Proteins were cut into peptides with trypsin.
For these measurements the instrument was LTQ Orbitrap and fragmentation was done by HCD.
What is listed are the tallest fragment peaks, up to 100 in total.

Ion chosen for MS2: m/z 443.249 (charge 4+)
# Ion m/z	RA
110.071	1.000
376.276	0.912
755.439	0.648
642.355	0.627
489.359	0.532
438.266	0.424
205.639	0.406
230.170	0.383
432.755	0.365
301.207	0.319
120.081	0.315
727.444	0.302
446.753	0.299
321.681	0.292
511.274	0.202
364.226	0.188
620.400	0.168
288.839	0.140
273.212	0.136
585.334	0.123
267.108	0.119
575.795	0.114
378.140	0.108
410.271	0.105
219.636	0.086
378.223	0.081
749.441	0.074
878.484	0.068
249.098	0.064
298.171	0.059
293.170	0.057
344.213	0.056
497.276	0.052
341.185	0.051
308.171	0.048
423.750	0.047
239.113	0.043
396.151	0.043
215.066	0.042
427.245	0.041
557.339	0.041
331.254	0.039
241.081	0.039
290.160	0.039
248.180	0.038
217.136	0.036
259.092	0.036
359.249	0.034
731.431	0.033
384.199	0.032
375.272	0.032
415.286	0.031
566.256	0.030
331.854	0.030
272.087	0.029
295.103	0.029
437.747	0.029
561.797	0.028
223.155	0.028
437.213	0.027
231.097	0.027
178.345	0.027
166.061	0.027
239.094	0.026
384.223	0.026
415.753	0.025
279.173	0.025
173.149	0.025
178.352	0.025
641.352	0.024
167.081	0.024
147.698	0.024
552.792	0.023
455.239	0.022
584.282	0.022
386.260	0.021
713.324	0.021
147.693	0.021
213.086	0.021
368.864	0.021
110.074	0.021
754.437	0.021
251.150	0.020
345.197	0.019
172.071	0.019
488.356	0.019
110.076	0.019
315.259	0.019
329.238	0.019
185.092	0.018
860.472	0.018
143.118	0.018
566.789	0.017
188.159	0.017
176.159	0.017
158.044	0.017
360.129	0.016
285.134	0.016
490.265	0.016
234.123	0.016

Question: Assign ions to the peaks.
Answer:
y1 376.276
y2 489.359
y3 620.400
y4 749.441
y5 878.484
b1 301.207
b2 438.266
b2^2+ 219.636
b3 585.334
b3^2+ 293.170
b4 642.355
b4^2+ 321.681
b5 755.439
b5^2+ 378.223
b6^2+ 446.753
b6^3+ 298.171
b7^2+ 511.274
b7^3+ 341.185
b8^2+ 575.795
b8^3+ 384.199
y1-17 359.249
y4-18 731.431
y5-18 860.472
b6-18^2+ 437.747
b8-18^2+ 566.789
a1 273.212
a2 410.271
a3 557.339
a5 727.444
internal IH-28 223.155
internal EE-28 231.097
internal HE-28 239.113
internal EE-18 241.081
internal HE-18 249.098
internal IH 251.150
internal EE 259.092
internal HE 267.108
internal HF 285.134
internal GIH 308.171
internal HEE-18 378.140
internal HEE 396.151
internal GIHE 437.213
internal HFGI 455.239
H immonium 110.071
F immonium 120.081
whole tag 230.170

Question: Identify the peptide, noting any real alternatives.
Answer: {"(+229.16)-AHFGIHEEMLK(+229.16)": "99%"}

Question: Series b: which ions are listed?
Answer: b1, b2, b3, b4, b5, b6, b7 and b8.

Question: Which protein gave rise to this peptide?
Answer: Protein arginine N-methyltransferase 1 (PRMT1, Q99873, Homo sapiens), residues 58 to 68 (other genes whose proteins hold it: 3).